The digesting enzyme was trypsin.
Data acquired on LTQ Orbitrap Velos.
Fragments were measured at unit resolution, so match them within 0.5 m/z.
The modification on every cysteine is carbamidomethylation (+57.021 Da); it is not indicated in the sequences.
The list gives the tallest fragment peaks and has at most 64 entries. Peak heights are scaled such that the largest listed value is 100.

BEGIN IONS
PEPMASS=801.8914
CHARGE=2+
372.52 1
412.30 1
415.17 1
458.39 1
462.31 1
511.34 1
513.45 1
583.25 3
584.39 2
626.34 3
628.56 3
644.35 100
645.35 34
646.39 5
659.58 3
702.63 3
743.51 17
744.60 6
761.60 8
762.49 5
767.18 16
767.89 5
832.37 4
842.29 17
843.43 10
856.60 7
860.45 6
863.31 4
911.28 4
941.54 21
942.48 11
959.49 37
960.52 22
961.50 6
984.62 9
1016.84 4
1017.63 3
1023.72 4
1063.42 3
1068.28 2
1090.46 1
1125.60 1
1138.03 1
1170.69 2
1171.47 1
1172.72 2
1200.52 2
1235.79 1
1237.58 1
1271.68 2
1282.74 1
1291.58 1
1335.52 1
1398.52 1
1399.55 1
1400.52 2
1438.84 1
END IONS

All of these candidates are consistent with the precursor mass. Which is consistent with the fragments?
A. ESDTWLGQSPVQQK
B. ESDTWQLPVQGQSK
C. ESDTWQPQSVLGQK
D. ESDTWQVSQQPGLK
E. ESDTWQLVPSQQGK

The answer is ESDTWQLVPSQQGK, option E. Looking at matched b and y ions, we get 4 for A, 8 for B, 4 for C, 4 for D and 10 for E.

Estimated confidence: 99%
Annotated peaks: 415.17: b4-H2O+ | 626.34: y6-H2O+ | 644.35: y6+ | 645.35: y6+ 13C | 743.51: y7+ | 744.60: y7+ 13C | 832.37: a7+ | 842.29: b7-H2O+ | 856.60: y8+ | 860.45: b7+ | 941.54: b8-H2O+ | 959.49: b8+ | 960.52: b8+ 13C | 984.62: y9+ | 1125.60: b10-H2O+ | 1170.69: y10+